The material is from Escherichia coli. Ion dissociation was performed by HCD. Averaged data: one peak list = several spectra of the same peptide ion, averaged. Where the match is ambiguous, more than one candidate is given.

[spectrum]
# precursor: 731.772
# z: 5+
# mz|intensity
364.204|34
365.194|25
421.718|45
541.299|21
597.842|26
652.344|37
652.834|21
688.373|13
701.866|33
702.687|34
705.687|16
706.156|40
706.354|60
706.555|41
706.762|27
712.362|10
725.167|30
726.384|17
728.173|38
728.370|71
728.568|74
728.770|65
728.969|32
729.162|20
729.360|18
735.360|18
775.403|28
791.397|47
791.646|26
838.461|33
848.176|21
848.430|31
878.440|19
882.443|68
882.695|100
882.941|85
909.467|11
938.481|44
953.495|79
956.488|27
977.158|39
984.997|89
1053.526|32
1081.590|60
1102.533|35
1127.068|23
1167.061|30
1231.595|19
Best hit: KHNLPHN[Deamidated]SLNFVFHGGSGSTAQEIKDSVSYGVVK, 45%; KHN[Deamidated]LPHNSLNFVFHGGSGSTAQEIKDSVSYGVVK, 25%; KHNLPHNSLN[Deamidated]FVFHGGSGSTAQEIKDSVSYGVVK, 15%
Species: Escherichia coli
Marked peaks, assuming the first: {"364.204": "b6++", "365.194": "internal-HNL", "421.718": "b7++", "541.299": "y10++", "597.842": "y11++", "701.866": "b12++", "702.687": "y21+++", "706.156": "y33^5", "706.354": "y33^5 isotope", "706.555": "y33^5 2nd isotope", "706.762": "y33^5 3rd isotope", "726.384": "y13++", "728.173": "precursor-H2O^5", "728.370": "precursor-NH3^5", "728.568": "precursor-NH3^5 isotope", "728.770": "precursor-NH3^5 2nd isotope", "728.969": "precursor-NH3^5 3rd isotope", "735.360": "b21+++", "775.403": "b13++", "838.461": "y8", "909.467": "y26+++", "938.481": "y27+++", "953.495": "y9", "956.488": "y19++", "984.997": "y20++", "1053.526": "y21++", "1081.590": "y10", "1102.533": "b21++", "1127.068": "y22++"}